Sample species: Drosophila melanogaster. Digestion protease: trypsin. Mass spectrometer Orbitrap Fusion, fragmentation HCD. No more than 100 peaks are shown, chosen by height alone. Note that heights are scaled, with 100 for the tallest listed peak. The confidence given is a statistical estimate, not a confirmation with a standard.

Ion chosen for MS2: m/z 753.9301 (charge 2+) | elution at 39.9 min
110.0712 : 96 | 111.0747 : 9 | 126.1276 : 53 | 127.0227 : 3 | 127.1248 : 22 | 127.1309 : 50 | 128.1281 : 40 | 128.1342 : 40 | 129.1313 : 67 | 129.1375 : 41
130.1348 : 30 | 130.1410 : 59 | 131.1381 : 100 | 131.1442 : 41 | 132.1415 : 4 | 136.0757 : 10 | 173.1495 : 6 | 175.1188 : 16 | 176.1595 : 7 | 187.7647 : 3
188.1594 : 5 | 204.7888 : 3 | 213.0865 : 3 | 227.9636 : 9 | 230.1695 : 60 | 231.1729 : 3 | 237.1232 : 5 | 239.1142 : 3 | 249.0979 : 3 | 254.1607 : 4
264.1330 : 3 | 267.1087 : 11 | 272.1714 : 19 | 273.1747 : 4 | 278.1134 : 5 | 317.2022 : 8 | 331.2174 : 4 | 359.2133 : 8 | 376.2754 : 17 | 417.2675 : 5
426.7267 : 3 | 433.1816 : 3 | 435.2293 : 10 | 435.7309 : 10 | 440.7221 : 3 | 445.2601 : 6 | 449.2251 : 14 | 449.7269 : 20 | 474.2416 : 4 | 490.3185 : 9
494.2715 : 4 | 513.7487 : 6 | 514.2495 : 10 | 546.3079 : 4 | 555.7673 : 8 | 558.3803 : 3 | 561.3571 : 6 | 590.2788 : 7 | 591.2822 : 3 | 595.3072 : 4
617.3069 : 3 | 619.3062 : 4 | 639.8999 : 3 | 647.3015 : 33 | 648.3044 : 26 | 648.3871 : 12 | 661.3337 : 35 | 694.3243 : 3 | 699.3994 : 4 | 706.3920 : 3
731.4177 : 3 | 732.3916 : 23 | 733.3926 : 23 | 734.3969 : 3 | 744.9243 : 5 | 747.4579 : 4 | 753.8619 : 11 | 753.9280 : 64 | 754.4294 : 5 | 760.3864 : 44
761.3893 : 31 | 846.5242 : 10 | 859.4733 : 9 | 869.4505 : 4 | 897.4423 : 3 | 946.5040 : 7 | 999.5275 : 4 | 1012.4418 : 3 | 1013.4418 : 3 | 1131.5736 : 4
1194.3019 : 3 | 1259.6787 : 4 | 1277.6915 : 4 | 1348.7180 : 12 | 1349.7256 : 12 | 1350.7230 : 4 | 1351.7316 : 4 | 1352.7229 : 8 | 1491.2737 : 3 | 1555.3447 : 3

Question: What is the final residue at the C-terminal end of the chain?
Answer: It is lysine (K).

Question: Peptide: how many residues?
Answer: 10 residues.

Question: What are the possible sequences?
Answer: [TMT6plex]-SQTDVVSANK[TMT6plex]
Match confidence: 99%
Runners-up: none

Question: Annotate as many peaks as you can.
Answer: 126.1276: reporter | 127.1248: reporter | 127.1309: reporter | 128.1281: reporter | 128.1342: reporter | 129.1313: reporter | 129.1375: reporter | 130.1348: reporter | 130.1410: reporter | 131.1381: reporter | 131.1442: reporter | 132.1415: reporter M+1 | 230.1695: whole tag | 231.1729: whole tag M+1 | 317.2022: b1 | 376.2754: y1 | 417.2675: a2 | 445.2601: b2 | 490.3185: y2 | 546.3079: b3 | 561.3571: y3 | 648.3871: y4 | 661.3337: b4 | 744.9243: precursor-H2O++ | 747.4579: y5 | 753.9280: precursor++ | 754.4294: precursor++ M+1 | 846.5242: y6 | 859.4733: b6 | 946.5040: b7 | 999.5275: b8-H2O | 1131.5736: b9

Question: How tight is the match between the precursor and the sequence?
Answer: The m/z should be 753.9300 in theory, so the error is +0.1 ppm.

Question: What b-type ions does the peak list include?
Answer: b1, b2, b3, b4, b6, b7 and b9.

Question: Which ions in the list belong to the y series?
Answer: y1, y2, y3, y4, y5 and y6.